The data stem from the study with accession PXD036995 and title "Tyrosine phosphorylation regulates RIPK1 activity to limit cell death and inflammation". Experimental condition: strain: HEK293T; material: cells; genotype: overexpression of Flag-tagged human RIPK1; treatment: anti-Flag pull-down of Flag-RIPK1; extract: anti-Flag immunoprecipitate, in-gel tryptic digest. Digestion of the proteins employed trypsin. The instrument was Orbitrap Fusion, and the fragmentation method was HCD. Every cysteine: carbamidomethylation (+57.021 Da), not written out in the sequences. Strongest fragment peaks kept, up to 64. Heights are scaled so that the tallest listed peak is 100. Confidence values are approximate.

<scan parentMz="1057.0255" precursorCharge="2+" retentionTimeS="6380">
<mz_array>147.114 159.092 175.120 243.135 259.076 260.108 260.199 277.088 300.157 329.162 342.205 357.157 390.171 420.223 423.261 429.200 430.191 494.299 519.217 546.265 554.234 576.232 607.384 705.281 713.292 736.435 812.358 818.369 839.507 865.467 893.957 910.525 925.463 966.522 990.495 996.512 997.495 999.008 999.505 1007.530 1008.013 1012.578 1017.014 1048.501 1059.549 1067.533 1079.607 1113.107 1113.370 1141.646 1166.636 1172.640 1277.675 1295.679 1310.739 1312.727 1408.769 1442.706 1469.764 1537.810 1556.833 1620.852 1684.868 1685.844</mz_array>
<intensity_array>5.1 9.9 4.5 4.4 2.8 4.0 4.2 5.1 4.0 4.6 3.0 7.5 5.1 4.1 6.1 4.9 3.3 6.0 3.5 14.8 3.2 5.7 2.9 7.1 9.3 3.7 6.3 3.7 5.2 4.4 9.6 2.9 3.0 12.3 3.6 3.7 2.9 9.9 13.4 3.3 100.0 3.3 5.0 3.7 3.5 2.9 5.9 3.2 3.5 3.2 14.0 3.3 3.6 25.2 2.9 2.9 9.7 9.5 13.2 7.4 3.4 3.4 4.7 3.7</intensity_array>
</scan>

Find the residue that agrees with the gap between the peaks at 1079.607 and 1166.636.
It works out to 87.029, which fits serine (S) (residue mass 87.032).

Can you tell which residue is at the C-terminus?
Lysine [K].

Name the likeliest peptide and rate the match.
ADLEM(ox)Q(deam)IESLTEELAYLK
Assignment confidence: near certain

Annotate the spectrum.
y1: 147.11
y2: 260.20
b3: 300.16
internal LEM(ox): 390.17
y3: 423.26
b4: 429.20
y4: 494.30
internal LEM(ox)Q(deam): 519.22
b5: 576.23
y5: 607.38
b6: 705.28
y6: 736.44
b7: 818.37
y7: 865.47
y8: 966.52
parent-NH3 2+: 1048.50
y9: 1079.61
y10: 1166.64
y11-H2O: 1277.68
y11: 1295.68
y12: 1408.77
y13: 1537.81
y14-CH4SO: 1620.85
y14: 1684.87